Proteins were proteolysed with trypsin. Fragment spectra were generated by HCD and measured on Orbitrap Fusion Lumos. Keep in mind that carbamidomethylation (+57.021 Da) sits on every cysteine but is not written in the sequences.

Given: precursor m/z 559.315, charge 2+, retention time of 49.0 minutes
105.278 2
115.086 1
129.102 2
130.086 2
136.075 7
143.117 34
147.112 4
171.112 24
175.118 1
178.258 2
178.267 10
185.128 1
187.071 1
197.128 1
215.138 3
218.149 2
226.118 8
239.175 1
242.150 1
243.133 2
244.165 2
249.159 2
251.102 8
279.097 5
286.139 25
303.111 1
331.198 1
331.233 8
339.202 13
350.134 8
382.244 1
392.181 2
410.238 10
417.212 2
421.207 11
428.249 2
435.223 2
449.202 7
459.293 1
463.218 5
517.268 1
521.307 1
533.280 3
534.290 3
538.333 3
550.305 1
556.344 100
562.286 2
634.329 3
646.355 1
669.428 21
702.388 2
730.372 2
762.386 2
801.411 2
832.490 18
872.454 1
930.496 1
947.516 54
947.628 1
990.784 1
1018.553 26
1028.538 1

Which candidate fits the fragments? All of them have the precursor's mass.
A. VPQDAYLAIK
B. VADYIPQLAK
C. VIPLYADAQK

VADYIPQLAK (B).

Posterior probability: 99%
Peak labels: 147.112 -> y1, 218.149 -> y2, 331.233 -> y3, 459.293 -> y4, 556.344 -> y5, 669.428 -> y6, 832.490 -> y7, 947.516 -> y8, 1018.553 -> y9, 171.112 -> b2, 286.139 -> b3, 449.202 -> b4, 562.286 -> b5, 129.102 -> y1-H2O, 130.086 -> y1-NH3, 930.496 -> y8-NH3, 143.117 -> a2, 421.207 -> a4, 534.290 -> a5, 550.305 -> p-H2O^2, 185.128 -> int(LA), 187.071 -> int(AD), 226.118 -> int(PQ), 242.150 -> int(QL), 251.102 -> int(DY-CO), 279.097 -> int(DY), 339.202 -> int(IPQ), 350.134 -> int(ADY), 392.181 -> int(DYI), 410.238 -> int(PQLA), 463.218 -> int(ADYI), 136.075 -> immonium Y